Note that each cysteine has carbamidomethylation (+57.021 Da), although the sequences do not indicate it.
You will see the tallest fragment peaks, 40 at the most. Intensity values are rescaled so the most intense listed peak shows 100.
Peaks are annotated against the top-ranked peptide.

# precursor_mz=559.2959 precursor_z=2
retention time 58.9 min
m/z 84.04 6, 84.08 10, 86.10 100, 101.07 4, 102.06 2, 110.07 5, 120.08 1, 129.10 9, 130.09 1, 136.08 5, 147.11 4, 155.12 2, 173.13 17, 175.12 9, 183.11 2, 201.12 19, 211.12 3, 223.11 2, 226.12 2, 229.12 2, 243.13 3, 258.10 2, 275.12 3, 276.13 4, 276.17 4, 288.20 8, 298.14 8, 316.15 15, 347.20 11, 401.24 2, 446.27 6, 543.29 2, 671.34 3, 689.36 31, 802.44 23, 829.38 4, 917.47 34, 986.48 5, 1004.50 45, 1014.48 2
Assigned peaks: y1 175.12; y2 276.17; y3 347.20; y4 446.27; y6 689.36; y7 802.44; y8 917.47; y9 1004.50; b2 201.12; b3 316.15; y5-NH3 543.29; y6-H2O 671.34; y9-H2O 986.48; b2-H2O 183.11; b3-H2O 298.14; a2 173.13; internal-DL 229.12; internal-LE 243.13; immonium E-H2O 84.04; immonium L/I 86.10; immonium E 102.06
Best candidate: ISDLENVATR
Confidence: 99%
Elemental formula: C46H80N14O18
Calculated mass: 1116.5775 Da
Precursor error: -0.2 ppm
Matched intensity: 83%
Cleavages seen: 8 of 9
Precursor neutral mass: 1116.577 Da
Stretches of unproven order: E5-N6

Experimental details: Peptides were produced with trypsin as the protease. Instrument for these spectra: Q Exactive Plus.